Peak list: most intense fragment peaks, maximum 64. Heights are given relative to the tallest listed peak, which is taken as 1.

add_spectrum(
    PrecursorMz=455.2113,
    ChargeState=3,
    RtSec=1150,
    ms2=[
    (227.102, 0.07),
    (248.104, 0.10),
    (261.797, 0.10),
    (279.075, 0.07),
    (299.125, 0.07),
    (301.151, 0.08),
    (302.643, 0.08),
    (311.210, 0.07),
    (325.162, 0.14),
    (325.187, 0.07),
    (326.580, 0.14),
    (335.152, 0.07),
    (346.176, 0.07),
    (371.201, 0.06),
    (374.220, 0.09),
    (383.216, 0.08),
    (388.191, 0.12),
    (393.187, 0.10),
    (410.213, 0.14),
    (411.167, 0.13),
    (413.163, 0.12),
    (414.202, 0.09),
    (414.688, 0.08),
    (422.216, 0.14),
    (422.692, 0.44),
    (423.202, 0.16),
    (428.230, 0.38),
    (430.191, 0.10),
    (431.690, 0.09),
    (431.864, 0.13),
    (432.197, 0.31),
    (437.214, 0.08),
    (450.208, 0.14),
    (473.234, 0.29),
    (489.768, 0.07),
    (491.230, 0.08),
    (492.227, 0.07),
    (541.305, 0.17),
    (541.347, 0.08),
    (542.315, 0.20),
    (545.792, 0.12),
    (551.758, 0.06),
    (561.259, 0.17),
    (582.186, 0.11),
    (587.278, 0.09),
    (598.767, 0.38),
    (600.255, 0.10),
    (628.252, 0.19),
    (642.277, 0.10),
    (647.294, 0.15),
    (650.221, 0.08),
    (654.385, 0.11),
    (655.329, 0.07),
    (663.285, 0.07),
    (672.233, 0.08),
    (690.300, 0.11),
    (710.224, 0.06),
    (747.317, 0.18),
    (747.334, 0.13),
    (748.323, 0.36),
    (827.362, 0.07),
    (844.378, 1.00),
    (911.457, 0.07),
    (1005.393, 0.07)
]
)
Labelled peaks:
541.305 y5
410.213 y4-H2O
413.163 b4-NH3
654.385 y6
430.191 b4
600.255 b11-H2O^2
383.216 y7-H2O^2
301.151 b3
371.201 y3
710.224 b6
Best candidate: KGDEC(triox)ELLGHSK
Chance of being right: 0.75
Competing matches: none in contention
Observed mass: 1362.612 Da

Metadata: The origin of the sample is Homo sapiens. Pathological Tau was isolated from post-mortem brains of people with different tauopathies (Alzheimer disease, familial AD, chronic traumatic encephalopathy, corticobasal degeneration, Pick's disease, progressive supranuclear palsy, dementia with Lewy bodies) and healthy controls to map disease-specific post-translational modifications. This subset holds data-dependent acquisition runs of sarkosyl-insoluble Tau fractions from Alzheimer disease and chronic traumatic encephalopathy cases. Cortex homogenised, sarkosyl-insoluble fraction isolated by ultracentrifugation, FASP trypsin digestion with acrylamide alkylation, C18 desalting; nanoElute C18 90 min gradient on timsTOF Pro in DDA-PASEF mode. Proteins were proteolysed with trypsin. What were the spectra measured on? timsTOF Pro.